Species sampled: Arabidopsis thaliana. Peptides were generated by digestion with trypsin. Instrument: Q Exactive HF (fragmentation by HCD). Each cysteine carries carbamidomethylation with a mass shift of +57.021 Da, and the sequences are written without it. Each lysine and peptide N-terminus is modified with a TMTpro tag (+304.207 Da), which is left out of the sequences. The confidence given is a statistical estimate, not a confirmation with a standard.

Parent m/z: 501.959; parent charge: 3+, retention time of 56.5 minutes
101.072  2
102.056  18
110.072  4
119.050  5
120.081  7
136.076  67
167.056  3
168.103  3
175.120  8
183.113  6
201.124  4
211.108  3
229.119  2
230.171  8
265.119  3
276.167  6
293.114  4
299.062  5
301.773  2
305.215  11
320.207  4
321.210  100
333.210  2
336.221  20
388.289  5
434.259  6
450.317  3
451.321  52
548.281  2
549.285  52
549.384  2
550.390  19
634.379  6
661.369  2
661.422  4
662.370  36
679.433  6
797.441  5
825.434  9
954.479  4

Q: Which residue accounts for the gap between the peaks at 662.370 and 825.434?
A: The spacing of 163.064 matches tyrosine (Y), whose residue mass is 163.063.

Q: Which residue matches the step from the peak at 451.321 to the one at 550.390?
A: gap=99.069; residue=valine (V); residue mass=99.068

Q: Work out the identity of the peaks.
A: 451.32 [y1 +K], 550.39 [y2 +V], 679.43 [y3 +E], 434.26 [b1 +E], 549.29 [b2 +D], 662.37 [b3 +L], 825.43 [b4 +Y], 954.48 [b5 +E], 661.42 [y3-H2O], 634.38 [a3], 797.44 [a4], 201.12 [DL-CO internal], 229.12 [DL internal], 265.12 [YE-CO internal], 293.11 [YE internal], 102.06 [imm(E)], 136.08 [imm(Y)], 305.22 [cleaved tag]

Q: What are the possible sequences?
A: EDLYEVK
Certainty: 0.90